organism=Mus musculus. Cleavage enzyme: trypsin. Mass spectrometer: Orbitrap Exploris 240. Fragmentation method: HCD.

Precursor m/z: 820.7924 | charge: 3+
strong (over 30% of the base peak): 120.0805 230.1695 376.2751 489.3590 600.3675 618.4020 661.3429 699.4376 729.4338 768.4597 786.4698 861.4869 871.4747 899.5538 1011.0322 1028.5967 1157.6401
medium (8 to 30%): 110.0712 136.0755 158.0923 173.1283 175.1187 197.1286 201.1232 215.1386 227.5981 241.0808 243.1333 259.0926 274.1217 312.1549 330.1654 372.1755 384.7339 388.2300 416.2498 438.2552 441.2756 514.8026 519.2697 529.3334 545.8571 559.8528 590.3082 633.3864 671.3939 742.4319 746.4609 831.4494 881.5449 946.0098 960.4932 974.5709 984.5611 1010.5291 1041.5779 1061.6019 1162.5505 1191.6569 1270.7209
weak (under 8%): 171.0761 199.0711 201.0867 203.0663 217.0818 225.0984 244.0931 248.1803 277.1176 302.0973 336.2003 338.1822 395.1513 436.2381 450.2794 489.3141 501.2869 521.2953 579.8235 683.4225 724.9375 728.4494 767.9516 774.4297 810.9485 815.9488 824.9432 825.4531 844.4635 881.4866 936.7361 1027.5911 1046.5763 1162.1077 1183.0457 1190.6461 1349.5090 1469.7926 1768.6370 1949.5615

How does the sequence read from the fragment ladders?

Precursor record: m/z 820.7924 | charge 3+ | neutral mass 2459.355 Da.

y series read C-terminus first; origin at water plus a proton (19.018):
y1 376.2751: +357.2573 = K(+229.16)
y2 489.3590: +113.0839 = L/I
y3 618.4020: +129.0430 = E
y4 746.4609: +128.0589 = Q
y5 861.4869: +115.0260 = D
y6 974.5709: +113.0840 = L/I
y7 1061.6019: +87.0310 = S
y8 1190.6461: +129.0442 = E
Remaining mass between the last y ion and MH+: 1269.72 = an unassigned stretch

b ions read from the N-terminal end; the starting point is a proton (1.007):
b1 416.2498: +415.2425 = W with the terminal +229.16
b2 529.3334: +113.0836 = L/I
b3 600.3675: +71.0341 = A
b4 699.4376: +99.0701 = V
b5 786.4698: +87.0322 = S
b6 899.5538: +113.0840 = L/I
b7 1028.5967: +129.0429 = E
b8 1157.6401: +129.0434 = E
b9 1270.7209: +113.0808 = L/I

The matched sequence, [TMT6plex]-WIAVSLEELESIDQEIK[TMT6plex], has a theoretical mass of 2459.357 Da. Caveat: nothing in these steps tells L from I.

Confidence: 99%
Interpreted peaks: [(173.13, "internal-SL-CO"), (199.07, "internal-ES-H2O"), (201.12, "internal-SL"), (215.14, "internal-LE-CO"), (217.08, "internal-ES"), (230.17, "tag ion"), (241.08, "internal-EE-H2O"), (243.13, "internal-LE"), (244.09, "internal-DQ"), (259.09, "internal-EE"), (312.15, "internal-SLE-H2O"), (330.17, "internal-SLE"), (372.18, "internal-LEE"), (376.28, "y1"), (416.25, "b1"), (489.36, "y2"), (529.33, "b2"), (600.37, "b3"), (618.40, "y3"), (699.44, "b4"), (728.45, "y4-H2O"), (729.43, "y4-NH3"), (746.46, "y4"), (768.46, "b5-H2O"), (786.47, "b5"), (844.46, "y5-NH3"), (861.49, "y5"), (881.54, "b6-H2O"), (899.55, "b6"), (974.57, "y6"), (1028.60, "b7"), (1061.60, "y7"), (1157.64, "b8"), (1190.65, "y8"), (1191.66, "y8 13C"), (1270.72, "b9")]